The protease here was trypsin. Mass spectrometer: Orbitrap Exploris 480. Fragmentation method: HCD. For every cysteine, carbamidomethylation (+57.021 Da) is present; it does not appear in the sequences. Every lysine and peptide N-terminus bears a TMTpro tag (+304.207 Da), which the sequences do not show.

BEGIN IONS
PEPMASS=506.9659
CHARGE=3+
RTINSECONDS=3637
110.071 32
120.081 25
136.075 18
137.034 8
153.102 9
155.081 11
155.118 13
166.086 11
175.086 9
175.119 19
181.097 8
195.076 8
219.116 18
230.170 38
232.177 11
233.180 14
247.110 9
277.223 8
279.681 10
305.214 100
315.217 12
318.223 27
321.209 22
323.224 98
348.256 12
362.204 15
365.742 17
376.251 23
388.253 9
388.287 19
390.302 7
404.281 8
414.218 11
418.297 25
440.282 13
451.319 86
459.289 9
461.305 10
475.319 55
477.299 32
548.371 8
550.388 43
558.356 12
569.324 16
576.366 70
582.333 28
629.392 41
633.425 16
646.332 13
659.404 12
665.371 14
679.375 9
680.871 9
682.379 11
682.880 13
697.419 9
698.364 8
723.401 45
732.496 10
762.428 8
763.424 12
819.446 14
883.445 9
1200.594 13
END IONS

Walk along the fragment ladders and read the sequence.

Precursor record: m/z 506.9659 | charge 3+ | neutral mass 1517.876 Da.

y ions: C-terminus first, starting mass water plus a proton (19.018):
y1 451.319: +432.301 = K(+304.21)
y2 550.388: +99.069 = V
y3 697.419: +147.031 = M(+15.99)
MH+ minus the last y ion: 821.46 = a gap, not read here

b-ion series, N-terminus onward, starting at 1.007 (a proton):
b1 376.251: +375.244 = A with the terminal +304.21
b2 477.299: +101.048 = T
b3 576.366: +99.067 = V
b4 723.401: +147.035 = M(+15.99)

Across the two ladders, b 723.401 to the complement of y 697.419: 99.07 = V

matched_peptide = ATVM[Oxidation]VM[Oxidation]VK; calculated_mass = 1517.881 Da.

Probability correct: 99%
Matched peaks:
* 305.214 = cleaved tag
* 348.256 = a1
* 376.251 = b1
* 451.319 = y1
* 459.289 = b2-H2O
* 477.299 = b2
* 548.371 = a3
* 550.388 = y2
* 558.356 = b3-H2O
* 576.366 = b3
* 633.425 = y3-CH4SO
* 659.404 = b4-CH4SO
* 697.419 = y3
* 723.401 = b4
* 732.496 = y4-CH4SO